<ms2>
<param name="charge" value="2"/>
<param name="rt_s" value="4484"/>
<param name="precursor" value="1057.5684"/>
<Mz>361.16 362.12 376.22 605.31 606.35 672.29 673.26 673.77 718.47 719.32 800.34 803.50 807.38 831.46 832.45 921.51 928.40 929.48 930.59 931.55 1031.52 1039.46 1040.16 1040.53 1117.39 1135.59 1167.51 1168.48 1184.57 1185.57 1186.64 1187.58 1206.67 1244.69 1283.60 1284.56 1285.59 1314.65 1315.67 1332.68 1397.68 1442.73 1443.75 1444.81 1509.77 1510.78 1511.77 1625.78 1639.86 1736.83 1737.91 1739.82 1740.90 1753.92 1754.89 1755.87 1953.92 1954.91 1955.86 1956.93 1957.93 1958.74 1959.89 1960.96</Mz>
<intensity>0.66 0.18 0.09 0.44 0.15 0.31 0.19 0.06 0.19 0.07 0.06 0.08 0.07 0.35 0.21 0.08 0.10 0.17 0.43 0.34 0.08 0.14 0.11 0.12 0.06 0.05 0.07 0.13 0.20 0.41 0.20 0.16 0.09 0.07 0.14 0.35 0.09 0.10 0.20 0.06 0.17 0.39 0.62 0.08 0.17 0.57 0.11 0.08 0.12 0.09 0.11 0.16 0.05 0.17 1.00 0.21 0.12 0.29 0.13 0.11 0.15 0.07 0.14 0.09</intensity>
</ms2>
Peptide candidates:
#1 [TMTpro]-ANDLLVQQGAQPVDWR	99%
Formula: C87[13C]7H149N25[15N]2O28
Monoisotopic mass: 2113.1241 Da
Mass error: -0.9 ppm
Explained intensity: 40%
Cleavages seen: 9 of 15
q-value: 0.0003
Protein match: Uracil-DNA glycosylase (ung, A0A291Q3C2)
Residues: 208-223
Organism: Streptomyces formicae
Residues whose order the peaks leave open: N2-D3, G9-A10, P12-D14, W15-R16
Ion assignments: 361.16 = y2, 672.29 = y5, 800.34 = y6, 928.40 = y8, 1184.57 = y10, 1283.60 = y11, 1509.77 = y13, 376.22 = b1, 605.31 = b3, 718.47 = b4, 831.46 = b5, 930.59 = b6, 1314.65 = b10, 1442.73 = b11, 1753.92 = b14, 1039.46 = y9-NH3, 1167.51 = y10-NH3, 1736.83 = b14-NH3, 803.50 = a5, 362.12 = y2 M+1, 606.35 = b3 M+1, 719.32 = b4 M+1, 832.45 = b5 M+1, 1737.91 = b14-NH3 M+1

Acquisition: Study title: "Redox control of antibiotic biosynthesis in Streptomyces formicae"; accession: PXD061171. The biological source of the sample is Streptomyces formicae. Recorded for this sample: material: whole-cell biomass; medium: SFM agar; time: 5 days growth. Proteolysis: trypsin. MS2 spectra: CID, acquired on Orbitrap Eclipse. MS2 resolution: low (0.5 m/z tolerance).